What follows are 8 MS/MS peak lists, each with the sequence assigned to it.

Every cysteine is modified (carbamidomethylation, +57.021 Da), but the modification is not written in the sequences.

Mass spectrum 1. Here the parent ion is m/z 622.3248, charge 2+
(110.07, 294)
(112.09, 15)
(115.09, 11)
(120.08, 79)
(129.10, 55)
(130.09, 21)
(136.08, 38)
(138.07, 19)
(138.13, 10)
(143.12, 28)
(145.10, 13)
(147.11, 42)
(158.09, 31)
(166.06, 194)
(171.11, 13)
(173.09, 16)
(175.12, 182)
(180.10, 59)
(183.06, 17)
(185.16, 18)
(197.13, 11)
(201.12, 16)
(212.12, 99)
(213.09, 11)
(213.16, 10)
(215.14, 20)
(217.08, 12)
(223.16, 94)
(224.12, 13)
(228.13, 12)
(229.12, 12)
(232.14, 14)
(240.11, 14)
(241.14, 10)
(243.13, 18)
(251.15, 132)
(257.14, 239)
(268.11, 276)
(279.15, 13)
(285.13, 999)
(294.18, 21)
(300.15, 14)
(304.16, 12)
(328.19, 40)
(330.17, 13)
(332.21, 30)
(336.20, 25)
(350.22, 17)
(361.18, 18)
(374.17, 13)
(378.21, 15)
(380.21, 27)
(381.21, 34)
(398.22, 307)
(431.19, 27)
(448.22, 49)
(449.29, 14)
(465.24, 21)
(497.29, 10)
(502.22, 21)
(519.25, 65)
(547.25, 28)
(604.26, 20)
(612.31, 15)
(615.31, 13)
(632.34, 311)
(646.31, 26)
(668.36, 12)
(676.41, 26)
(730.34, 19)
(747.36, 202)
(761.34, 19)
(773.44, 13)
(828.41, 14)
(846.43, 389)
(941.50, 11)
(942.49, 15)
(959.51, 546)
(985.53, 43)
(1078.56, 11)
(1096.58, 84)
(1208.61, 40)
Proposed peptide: FHLVDLAGSER
Confidence in the match: 0.99
Formula: C55H86N16O17
Calculated mass: 1242.6357 Da
Intensity explained: 75%
Residues whose order the peaks leave open: G8-S9
Ion assignments: y1+ (175.12), y2+ (304.16), y4+ (448.22), y5+ (519.25), y6+ (632.34), y7+ (747.36), y8+ (846.43), y9+ (959.51), y10+ (1096.58), b2+ (285.13), b3+ (398.22), b4+ (497.29), b5+ (612.31), y1-NH3+ (158.09), y3-NH3+ (374.17), y4-NH3+ (431.19), y5-NH3+ (502.22), y6-NH3+ (615.31), y7-NH3+ (730.34), y9-H2O+ (941.50), y9-NH3+ (942.49), y10-H2O+ (1078.56), b3-H2O+ (380.21), a2+ (257.14), int. LV-CO (185.16), int. DL-CO (201.12), int. LV (213.16), int. SE (217.08), int. HL-CO (223.16), int. DL (229.12), int. HL (251.15), int. DLA (300.15), int. LVD (328.19), int. HLV (350.22), int. HLVD (465.24), imm H (110.07), imm R-NH3 (112.09), imm F (120.08)

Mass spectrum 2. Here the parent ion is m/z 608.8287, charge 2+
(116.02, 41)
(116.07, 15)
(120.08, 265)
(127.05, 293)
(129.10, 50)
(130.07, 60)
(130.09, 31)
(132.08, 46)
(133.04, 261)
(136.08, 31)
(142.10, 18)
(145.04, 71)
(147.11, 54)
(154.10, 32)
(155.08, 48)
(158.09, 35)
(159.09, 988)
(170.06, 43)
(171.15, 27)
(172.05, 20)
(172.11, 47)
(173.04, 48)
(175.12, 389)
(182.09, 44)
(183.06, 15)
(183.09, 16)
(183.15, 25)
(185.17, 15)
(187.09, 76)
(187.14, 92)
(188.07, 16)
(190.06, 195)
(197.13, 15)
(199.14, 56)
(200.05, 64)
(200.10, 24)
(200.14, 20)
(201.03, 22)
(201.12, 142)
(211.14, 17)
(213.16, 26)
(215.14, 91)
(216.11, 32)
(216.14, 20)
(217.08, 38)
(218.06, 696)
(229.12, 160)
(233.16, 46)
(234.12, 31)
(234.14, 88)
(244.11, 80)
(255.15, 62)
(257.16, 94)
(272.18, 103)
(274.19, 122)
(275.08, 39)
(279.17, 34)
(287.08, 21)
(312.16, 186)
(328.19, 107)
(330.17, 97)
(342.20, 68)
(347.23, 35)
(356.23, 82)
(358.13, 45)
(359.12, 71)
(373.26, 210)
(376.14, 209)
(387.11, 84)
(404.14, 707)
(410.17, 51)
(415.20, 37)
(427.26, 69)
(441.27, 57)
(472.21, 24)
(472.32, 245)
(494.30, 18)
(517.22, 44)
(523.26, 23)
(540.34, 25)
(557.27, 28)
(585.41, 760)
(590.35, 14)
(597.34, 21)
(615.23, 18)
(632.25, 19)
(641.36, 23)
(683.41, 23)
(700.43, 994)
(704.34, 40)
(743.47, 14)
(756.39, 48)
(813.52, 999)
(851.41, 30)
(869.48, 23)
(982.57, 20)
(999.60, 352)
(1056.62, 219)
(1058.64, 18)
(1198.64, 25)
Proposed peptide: CGWLDLVVVR
Confidence in the match: 0.99
Formula: C55H89N15O14S
Calculated mass: 1215.6434 Da
Intensity explained: 73%
Residues whose order the peaks leave open: none
Ion assignments: y1+ (175.12), y2+ (274.19), y3+ (373.26), y4+ (472.32), y5+ (585.41), y6+ (700.43), y7+ (813.52), y8+ (999.60), y9+ (1056.62), b2+ (218.06), b3+ (404.14), b4+ (517.22), b5+ (632.25), y1-NH3+ (158.09), y2-NH3+ (257.16), y3-NH3+ (356.23), y6-NH3+ (683.41), y8-NH3+ (982.57), b2-H2O+ (200.05), a1+ (133.04), a2+ (190.06), a3+ (376.14), int. VV-CO (171.15), int. LV-CO (185.17), int. VV (199.14), int. LD-CO (201.12), int. LV (213.16), int. GW-CO (216.11), int. LD (229.12), int. GW (244.11), int. DLV (328.19), int. LDL (342.20), int. WLD (415.20), int. DLVV (427.26), int. LDLV (441.27), imm W (159.09)

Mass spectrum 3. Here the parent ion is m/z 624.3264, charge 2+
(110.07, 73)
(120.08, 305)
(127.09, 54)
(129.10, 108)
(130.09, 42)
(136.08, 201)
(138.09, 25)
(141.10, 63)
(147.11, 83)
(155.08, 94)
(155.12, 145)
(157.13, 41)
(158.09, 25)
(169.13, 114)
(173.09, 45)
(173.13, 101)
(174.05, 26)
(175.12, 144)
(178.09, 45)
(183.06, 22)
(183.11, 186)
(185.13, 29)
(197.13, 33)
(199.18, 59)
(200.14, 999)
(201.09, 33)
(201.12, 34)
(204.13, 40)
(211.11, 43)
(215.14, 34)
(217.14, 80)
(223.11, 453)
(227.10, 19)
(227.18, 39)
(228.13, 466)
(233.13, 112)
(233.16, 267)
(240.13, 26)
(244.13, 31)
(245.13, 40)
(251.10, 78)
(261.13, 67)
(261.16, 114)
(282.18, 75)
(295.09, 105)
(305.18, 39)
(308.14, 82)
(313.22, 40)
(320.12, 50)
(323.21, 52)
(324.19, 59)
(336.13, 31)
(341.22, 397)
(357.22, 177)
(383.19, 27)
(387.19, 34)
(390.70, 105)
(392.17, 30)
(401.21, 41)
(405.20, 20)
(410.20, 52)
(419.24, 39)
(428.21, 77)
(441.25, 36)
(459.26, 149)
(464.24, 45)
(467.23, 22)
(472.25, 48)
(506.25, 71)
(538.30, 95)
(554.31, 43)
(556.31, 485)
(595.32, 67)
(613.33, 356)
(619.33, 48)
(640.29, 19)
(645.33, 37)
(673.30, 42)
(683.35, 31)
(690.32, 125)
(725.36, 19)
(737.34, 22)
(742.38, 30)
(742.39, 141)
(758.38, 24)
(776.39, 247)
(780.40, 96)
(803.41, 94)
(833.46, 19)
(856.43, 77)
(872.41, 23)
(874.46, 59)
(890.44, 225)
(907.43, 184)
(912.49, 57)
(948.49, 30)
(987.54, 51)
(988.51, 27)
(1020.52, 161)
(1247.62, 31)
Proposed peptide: NLLMYGPPGTGK
Confidence in the match: 0.99
Formula: C56H90N14O16S
Calculated mass: 1246.6380 Da
Intensity explained: 49%
Residues whose order the peaks leave open: N1-L2, P8-G9
Ion assignments: y1+ (147.11), y2+ (204.13), y3+ (305.18), y5+ (459.26), y6+ (556.31), y7+ (613.33), y8+ (776.39), y9+ (907.43), y10+ (1020.52), b2+ (228.13), b3+ (341.22), b4+ (472.25), y1-H2O+ (129.10), y1-NH3+ (130.09), y5-H2O+ (441.25), y6-H2O+ (538.30), y7-H2O+ (595.32), y8-H2O+ (758.38), b2-NH3+ (211.11), b3-H2O+ (323.21), b3-NH3+ (324.19), a2+ (200.14), a3+ (313.22), int. GP-CO (127.09), int. GP (155.08), int. LL-CO (199.18), int. LM-CO (217.14), int. LL (227.18), int. LM (245.13), int. PPGTG (410.20), imm Y (136.08)

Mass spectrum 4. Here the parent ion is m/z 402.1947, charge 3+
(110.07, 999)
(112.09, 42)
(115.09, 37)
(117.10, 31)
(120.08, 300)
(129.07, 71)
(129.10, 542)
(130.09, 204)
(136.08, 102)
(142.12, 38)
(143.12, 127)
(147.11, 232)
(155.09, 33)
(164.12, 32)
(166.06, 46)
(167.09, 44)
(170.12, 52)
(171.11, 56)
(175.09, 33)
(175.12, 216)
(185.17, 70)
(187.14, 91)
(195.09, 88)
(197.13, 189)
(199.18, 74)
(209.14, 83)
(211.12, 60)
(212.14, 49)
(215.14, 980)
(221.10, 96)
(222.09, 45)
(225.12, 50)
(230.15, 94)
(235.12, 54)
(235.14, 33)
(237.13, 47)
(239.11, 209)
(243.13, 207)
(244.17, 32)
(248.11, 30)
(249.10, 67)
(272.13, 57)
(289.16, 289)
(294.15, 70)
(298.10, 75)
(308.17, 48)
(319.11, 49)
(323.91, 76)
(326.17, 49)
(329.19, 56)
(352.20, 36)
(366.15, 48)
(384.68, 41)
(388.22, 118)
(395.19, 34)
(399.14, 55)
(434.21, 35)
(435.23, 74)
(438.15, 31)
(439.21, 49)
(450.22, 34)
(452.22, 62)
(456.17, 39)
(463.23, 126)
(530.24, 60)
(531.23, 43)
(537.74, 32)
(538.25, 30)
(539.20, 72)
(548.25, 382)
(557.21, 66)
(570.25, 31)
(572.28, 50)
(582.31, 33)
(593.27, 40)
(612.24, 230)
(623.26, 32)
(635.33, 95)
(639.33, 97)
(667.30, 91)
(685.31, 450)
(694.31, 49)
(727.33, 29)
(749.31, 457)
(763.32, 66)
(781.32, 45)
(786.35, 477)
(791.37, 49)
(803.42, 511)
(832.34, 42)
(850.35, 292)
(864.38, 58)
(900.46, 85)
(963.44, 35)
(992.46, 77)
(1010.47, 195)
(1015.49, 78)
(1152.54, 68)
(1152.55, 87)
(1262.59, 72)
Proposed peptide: HVAMMPHPER
Confidence in the match: 0.90
Formula: C51H81N17O13S2
Calculated mass: 1203.5641 Da
Intensity explained: 17%
Residues whose order the peaks leave open: H1-V2, P6-E9
Ion assignments: y1+ (175.12), y5+ (635.33), b2+ (237.13), b3+ (308.17), b4+ (439.21), b5+ (570.25), b7-H2O+ (786.35), a2+ (209.14), imm H (110.07), imm R-NH3 (112.09)

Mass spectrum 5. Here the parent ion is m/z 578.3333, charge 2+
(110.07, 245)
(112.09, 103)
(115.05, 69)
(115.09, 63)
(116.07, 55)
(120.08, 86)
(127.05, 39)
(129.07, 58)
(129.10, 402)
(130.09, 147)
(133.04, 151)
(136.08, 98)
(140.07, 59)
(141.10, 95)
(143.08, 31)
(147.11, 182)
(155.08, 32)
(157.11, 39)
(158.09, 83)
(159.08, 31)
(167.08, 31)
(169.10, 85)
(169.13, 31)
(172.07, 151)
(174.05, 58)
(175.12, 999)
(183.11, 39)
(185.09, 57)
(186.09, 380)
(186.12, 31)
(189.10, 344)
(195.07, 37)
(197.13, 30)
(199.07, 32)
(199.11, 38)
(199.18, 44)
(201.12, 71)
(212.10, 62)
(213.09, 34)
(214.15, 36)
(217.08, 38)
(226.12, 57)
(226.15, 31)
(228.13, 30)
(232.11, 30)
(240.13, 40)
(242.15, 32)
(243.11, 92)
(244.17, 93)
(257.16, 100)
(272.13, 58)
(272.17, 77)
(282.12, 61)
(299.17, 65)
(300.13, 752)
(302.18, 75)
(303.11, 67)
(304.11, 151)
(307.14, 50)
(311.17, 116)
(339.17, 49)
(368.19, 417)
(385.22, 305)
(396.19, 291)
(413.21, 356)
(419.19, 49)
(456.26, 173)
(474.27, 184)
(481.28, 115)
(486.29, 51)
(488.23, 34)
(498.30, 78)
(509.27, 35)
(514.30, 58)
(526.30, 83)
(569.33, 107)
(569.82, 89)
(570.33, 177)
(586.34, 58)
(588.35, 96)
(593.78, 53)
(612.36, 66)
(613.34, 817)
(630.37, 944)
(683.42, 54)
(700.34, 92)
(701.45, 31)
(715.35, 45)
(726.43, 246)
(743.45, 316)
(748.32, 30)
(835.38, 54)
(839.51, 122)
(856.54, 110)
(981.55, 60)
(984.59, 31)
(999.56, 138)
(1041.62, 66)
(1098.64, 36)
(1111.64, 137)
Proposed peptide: GGGQIIPTTRR
Confidence in the match: 0.99
Formula: C48H86N18O15
Calculated mass: 1154.6520 Da
Intensity explained: 56%
Residues whose order the peaks leave open: P7-R10
Ion assignments: y1+ (175.12), y5+ (630.37), y6+ (743.45), y7+ (856.54), y8+ (984.59), y9+ (1041.62), y10+ (1098.64), b2+ (115.05), b3+ (172.07), b4+ (300.13), b5+ (413.21), b6+ (526.30), b10+ (981.55), y1-H2O+ (157.11), y1-NH3+ (158.09), y5-H2O+ (612.36), y5-NH3+ (613.34), y6-NH3+ (726.43), y7-NH3+ (839.51), b4-H2O+ (282.12), b5-NH3+ (396.19), b6-NH3+ (509.27), a4+ (272.13), a5+ (385.22), a6+ (498.30), prec-H2O++ (569.33), prec-NH3++ (569.82), int. GQ (186.09), int. PT (199.11), int. QI-CO (214.15), int. QI (242.15), int. GGQ (243.11), int. GQI (299.17), int. PTTR (456.26), imm R-NH3 (112.09)

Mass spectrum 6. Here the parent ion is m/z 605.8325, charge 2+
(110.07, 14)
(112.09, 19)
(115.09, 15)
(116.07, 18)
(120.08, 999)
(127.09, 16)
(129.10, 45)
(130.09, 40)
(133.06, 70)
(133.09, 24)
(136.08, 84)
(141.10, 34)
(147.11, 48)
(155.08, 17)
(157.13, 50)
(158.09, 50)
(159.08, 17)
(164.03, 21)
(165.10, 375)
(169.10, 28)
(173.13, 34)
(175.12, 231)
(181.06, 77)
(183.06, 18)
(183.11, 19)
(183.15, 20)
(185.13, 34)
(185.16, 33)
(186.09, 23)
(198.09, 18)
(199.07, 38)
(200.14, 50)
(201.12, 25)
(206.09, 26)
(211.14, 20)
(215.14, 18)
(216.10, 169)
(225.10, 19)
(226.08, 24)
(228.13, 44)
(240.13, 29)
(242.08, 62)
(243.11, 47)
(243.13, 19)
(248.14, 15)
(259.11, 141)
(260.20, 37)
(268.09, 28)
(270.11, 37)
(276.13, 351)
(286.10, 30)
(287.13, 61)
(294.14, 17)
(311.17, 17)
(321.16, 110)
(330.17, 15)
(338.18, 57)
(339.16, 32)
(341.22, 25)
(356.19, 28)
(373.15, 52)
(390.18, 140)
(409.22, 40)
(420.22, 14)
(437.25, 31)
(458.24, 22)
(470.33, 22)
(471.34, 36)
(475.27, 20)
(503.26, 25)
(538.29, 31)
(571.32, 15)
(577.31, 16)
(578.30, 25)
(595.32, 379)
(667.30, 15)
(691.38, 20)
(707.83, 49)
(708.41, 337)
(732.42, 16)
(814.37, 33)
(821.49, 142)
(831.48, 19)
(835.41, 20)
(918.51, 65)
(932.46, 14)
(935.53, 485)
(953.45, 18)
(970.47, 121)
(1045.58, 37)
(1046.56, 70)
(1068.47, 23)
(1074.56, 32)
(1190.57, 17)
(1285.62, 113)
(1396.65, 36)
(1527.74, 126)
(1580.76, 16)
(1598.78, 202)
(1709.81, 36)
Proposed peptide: FQNLLGTVYR
Confidence in the match: 0.99
Formula: C56H87N15O15
Calculated mass: 1209.6506 Da
Intensity explained: 60%
Residues whose order the peaks leave open: F1-Q2
Ion assignments: y1+ (175.12), y2+ (338.18), y3+ (437.25), y4+ (538.29), y5+ (595.32), y6+ (708.41), y7+ (821.49), y8+ (935.53), b2+ (276.13), b3+ (390.18), b4+ (503.26), y1-NH3+ (158.09), y2-NH3+ (321.16), y3-NH3+ (420.22), y5-H2O+ (577.31), y5-NH3+ (578.30), y6-NH3+ (691.38), y8-NH3+ (918.51), y9-H2O+ (1045.58), y9-NH3+ (1046.56), b2-NH3+ (259.11), b3-NH3+ (373.15), a2+ (248.14), a4+ (475.27), int. GT (159.08), int. TV-CO (173.13), int. TV-H2O (183.11), int. NL-CO (200.14), int. TV (201.12), int. NL (228.13), int. QN (243.11), int. NLL (341.22), int. QNL (356.19), imm R-NH3 (112.09), imm F (120.08), imm Y (136.08)

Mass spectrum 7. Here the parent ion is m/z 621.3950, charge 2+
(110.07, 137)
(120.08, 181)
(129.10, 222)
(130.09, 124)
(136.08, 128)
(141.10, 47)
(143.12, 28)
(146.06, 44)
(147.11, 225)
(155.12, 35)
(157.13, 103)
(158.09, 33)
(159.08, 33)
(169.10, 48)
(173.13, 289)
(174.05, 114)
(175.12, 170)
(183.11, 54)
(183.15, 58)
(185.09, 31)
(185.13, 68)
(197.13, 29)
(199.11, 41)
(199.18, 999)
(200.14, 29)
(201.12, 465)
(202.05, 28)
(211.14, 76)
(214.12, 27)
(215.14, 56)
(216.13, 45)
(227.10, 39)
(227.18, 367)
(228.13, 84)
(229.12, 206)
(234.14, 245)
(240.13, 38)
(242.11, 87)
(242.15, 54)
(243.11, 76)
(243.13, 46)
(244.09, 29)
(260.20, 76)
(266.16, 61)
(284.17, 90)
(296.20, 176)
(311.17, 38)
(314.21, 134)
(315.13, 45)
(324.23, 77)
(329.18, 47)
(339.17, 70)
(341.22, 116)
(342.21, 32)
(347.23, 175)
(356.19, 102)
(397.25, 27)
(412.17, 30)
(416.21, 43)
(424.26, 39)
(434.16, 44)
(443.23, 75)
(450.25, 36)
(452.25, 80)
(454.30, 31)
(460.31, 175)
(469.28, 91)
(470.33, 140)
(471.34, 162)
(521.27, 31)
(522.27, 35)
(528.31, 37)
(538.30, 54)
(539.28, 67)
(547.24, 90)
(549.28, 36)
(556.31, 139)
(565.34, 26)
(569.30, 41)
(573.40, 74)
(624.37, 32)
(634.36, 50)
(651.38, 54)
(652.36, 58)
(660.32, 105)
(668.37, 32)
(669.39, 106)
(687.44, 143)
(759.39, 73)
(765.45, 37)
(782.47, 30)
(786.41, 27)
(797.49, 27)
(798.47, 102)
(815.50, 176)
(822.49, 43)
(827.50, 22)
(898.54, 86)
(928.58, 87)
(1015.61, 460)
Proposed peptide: LLSLQNLLLSK
Confidence in the match: 0.99
Formula: C57H104N14O16
Calculated mass: 1240.7755 Da
Intensity explained: 59%
Residues whose order the peaks leave open: none
Ion assignments: y1+ (147.11), y2+ (234.14), y3+ (347.23), y4+ (460.31), y5+ (573.40), y6+ (687.44), y7+ (815.50), y8+ (928.58), y9+ (1015.61), b2+ (227.18), b3+ (314.21), b6+ (669.39), b7+ (782.47), y1-H2O+ (129.10), y1-NH3+ (130.09), y2-H2O+ (216.13), y7-H2O+ (797.49), y7-NH3+ (798.47), b3-H2O+ (296.20), b6-H2O+ (651.38), b6-NH3+ (652.36), b7-NH3+ (765.45), a2+ (199.18), int. LS-CO (173.13), int. LS-H2O (183.11), int. NL-CO (200.14), int. LS (201.12), int. NL (228.13), int. LQ (242.15), int. QN (243.11), int. SLQ-H2O (311.17), int. SLQ (329.18), int. NLL (341.22), int. LQN (356.19), int. SLQN (443.23), int. NLLL (454.30), int. LQNL (469.28)

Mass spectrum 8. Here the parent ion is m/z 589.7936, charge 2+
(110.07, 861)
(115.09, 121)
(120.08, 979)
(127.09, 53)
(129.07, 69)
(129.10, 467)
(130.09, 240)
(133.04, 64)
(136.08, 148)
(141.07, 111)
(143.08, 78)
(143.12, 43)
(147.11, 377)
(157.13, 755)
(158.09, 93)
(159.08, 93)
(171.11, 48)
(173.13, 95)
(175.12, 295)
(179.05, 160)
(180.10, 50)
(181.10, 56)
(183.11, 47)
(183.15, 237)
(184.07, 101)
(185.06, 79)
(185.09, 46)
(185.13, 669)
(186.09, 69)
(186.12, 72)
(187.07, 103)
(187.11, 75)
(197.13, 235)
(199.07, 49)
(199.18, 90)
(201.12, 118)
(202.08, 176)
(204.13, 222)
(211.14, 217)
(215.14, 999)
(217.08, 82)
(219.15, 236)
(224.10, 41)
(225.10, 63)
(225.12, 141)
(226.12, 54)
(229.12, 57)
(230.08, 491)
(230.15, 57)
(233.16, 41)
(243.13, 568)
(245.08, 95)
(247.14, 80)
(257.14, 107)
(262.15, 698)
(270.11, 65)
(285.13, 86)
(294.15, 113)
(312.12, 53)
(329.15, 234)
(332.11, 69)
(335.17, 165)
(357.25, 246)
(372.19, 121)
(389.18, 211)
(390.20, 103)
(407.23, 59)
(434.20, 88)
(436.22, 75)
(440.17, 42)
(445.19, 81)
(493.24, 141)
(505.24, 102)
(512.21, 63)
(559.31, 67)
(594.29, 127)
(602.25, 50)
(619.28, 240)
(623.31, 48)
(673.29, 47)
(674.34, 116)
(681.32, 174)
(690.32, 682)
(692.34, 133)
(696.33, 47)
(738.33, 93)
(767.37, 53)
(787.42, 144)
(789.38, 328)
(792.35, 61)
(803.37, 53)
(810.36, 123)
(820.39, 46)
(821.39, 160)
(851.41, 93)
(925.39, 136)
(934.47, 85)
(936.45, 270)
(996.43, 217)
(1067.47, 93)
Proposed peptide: ELFVANAGDSR
Confidence in the match: 0.99
Formula: C50H79N15O18
Calculated mass: 1177.5728 Da
Intensity explained: 33%
Residues whose order the peaks leave open: E1-L2, G8-D9
Ion assignments: y1+ (175.12), y2+ (262.15), y4+ (434.20), y5+ (505.24), y6+ (619.28), y7+ (690.32), y8+ (789.38), y9+ (936.45), b2+ (243.13), b3+ (390.20), y1-NH3+ (158.09), y6-NH3+ (602.25), y7-NH3+ (673.29), b2-H2O+ (225.12), b3-H2O+ (372.19), a2+ (215.14), imm F (120.08)

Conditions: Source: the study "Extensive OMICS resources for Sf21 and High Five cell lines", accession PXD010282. The study covers Spodoptera frugiperda and Trichoplusia ni. Enzyme used for proteolysis: trypsin. Fragment m/z values are singly charged equivalents where a charge could be assigned, and as recorded otherwise.